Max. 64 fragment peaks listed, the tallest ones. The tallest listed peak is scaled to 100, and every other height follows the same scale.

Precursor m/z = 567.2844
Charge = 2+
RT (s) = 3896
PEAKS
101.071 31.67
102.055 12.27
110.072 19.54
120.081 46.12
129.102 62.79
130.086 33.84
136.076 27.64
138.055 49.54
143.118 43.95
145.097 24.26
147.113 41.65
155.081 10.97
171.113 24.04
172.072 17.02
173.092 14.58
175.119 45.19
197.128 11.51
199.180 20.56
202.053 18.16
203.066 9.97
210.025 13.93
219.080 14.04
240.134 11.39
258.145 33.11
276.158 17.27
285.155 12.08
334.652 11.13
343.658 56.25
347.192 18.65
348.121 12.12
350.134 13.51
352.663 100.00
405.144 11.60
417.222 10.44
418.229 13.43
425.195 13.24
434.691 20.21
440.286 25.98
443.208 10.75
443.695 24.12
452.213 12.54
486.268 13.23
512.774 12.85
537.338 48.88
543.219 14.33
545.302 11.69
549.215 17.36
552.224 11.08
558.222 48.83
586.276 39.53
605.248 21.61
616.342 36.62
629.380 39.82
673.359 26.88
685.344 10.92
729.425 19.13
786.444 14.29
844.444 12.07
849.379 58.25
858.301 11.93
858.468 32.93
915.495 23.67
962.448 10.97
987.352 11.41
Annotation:
y1: 175.119
y6: 616.342
y8: 915.495
y7: 729.425
b2: 219.080
immonium E: 102.055
y5: 545.302
b3: 405.144
b2-CH4SO: 155.081
Proposed peptide: AM[Oxidation]E[Carbamidomethyl]IAEALGR, 0.35
Observed mass: 1132.554 Da

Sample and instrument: In terms of species, the sample is from Mus musculus. Recorded for this sample: genotype: wild type; material: bladder; extract: integral membrane fraction (carbonate-extracted); time: adult. Protease: trypsin.